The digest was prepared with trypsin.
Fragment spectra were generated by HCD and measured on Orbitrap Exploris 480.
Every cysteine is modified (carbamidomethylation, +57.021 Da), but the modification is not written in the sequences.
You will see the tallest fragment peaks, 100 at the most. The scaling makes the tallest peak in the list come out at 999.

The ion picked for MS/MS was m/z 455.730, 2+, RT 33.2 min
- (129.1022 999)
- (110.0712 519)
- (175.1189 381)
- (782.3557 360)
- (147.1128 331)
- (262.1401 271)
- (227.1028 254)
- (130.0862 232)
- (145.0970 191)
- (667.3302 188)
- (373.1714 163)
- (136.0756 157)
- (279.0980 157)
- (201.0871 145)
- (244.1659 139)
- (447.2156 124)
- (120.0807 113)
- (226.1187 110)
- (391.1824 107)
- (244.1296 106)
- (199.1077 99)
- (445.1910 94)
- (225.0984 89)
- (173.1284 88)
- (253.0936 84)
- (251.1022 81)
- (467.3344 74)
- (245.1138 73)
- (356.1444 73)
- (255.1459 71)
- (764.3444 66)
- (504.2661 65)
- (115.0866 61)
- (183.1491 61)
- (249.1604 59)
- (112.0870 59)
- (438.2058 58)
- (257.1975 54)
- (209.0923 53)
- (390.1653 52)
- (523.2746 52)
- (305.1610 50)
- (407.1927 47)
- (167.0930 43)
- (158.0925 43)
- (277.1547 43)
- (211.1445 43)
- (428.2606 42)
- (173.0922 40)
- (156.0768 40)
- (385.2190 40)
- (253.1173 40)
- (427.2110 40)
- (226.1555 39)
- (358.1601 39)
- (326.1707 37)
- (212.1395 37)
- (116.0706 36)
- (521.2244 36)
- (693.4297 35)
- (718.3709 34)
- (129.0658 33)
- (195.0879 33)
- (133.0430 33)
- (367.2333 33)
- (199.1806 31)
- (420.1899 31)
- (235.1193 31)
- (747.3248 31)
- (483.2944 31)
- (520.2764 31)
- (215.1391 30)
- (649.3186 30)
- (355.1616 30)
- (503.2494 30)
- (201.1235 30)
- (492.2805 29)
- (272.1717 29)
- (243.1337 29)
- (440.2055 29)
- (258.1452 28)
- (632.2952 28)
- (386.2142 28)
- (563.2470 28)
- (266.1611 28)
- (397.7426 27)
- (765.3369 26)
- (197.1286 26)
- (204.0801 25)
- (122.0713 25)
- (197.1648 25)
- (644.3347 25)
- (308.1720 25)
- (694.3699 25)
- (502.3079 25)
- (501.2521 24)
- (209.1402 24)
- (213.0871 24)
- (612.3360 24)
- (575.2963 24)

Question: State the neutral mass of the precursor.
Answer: By the relation M = (m/z − 1.00728) × 2, M is 909.445 Da.

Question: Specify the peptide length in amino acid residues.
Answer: It contains 7 residues.

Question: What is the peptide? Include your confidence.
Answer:
* KDYIEDK | secure

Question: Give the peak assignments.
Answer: 147.11 -> y(1)+, 262.14 -> y(2)+, 391.18 -> y(3)+, 504.27 -> y(4)+, 667.33 -> y(5)+, 782.36 -> y(6)+, 244.13 -> b(2)+, 407.19 -> b(3)+, 520.28 -> b(4)+, 649.32 -> b(5)+, 764.34 -> b(6)+, 129.10 -> y(1)-H2O+, 130.09 -> y(1)-NH3+, 245.11 -> y(2)-NH3+, 373.17 -> y(3)-H2O+, 765.34 -> y(6)-NH3+, 226.12 -> b(2)-H2O+, 227.10 -> b(2)-NH3+, 390.17 -> b(3)-NH3+, 503.25 -> b(4)-NH3+, 632.30 -> b(5)-NH3+, 747.32 -> b(6)-NH3+, 492.28 -> a(4)+, 447.22 -> parent-NH3++, 358.16 -> int IED, 521.22 -> int DYIE, 136.08 -> Y immonium